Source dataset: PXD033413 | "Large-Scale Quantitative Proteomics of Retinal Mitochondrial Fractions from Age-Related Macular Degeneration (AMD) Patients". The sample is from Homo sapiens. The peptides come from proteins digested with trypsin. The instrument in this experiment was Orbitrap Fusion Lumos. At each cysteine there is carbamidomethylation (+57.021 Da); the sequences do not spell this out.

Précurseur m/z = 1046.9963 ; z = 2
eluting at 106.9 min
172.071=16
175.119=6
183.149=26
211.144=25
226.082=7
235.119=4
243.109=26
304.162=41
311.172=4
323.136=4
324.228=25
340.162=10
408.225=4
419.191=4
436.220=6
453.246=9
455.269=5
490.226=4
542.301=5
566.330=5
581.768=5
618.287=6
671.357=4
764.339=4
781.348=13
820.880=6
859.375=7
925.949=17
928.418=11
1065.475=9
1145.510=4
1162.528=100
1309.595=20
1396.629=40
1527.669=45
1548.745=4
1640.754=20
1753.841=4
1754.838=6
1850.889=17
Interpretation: NGAPIIMSFPHFYQADER
Estimated confidence: high, 99%
Alternatives: none found
Precursor mass error: -2.7 ppm
Share of listed intensity explained: 96%
From protein: Lysosome membrane protein 2 (SCARB2, Q14108)
Measured neutral mass: 2091.978 Da
Residues the ladder does not order: N1-G2
Identified fragments: b2 (172.071); y1 (175.119); int. PI-CO (183.149); int. PI (211.144); b3-NH3 (226.082); int. PH (235.119); b3 (243.109); y2 (304.162); b4-NH3 (323.136); int. PII (324.228); b4 (340.162); y3 (419.191); b5-NH3 (436.220); b5 (453.246); int. PIIM (455.269); y4 (490.226); int. PIIMS (542.301); b6 (566.330); y9^2+ (581.768); y5 (618.287); y12^2+ (764.339); y6 (781.348); y13^2+ (820.880); y15^2+ (925.949); y7 (928.418); y8 (1065.475); y9-NH3 (1145.510); y9 (1162.528); y10 (1309.595); y11 (1396.629); y12 (1527.669); y13 (1640.754); y14 (1753.841); y14 iso1 (1754.838); y15 (1850.889)